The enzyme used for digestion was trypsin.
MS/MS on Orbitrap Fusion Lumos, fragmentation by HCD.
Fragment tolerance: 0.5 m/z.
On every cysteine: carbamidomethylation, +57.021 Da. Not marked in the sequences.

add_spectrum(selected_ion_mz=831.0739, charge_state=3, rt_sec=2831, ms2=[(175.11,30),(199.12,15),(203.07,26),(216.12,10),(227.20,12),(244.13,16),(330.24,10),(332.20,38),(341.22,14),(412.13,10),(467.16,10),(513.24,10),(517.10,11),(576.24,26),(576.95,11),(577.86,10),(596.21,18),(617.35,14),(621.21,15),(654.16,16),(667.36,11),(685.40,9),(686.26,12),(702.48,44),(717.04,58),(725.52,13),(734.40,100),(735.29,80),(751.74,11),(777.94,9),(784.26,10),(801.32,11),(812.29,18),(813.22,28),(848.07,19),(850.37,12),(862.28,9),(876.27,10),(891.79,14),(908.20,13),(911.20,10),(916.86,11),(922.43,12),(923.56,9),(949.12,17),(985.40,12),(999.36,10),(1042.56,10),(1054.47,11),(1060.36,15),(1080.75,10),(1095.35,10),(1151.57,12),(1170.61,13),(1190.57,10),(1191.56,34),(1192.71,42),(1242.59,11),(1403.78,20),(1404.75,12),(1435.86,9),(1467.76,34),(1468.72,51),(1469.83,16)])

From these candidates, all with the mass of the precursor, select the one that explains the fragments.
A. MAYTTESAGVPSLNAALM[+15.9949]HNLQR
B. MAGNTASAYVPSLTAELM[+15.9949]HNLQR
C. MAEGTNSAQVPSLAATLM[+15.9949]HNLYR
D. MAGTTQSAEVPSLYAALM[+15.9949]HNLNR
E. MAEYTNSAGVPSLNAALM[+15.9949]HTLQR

It's E: MAEYTNSAGVPSLNAALM[+15.9949]HTLQR. The number of matched b and y ions is 6 for A, 6 for B, 7 for C, 3 for D and 20 for E.

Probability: 0.99
What each peak is: 175.11 [y1], 801.32 [y6], 985.40 [y8], 1170.61 [y10], 686.26 [y12(2+)], 1467.76 [y13], 734.40 [y13(2+)], 812.29 [y15(2+)], 848.07 [y16(2+)], 891.79 [y17(2+)], 999.36 [y19(2+)], 1080.75 [y20(2+)], 203.07 [b2], 332.20 [b3], 596.21 [b5], 1095.35 [b21(2+)], 725.52 [y13-H2O(2+)], 850.37 [b8-H2O], 467.16 [a4]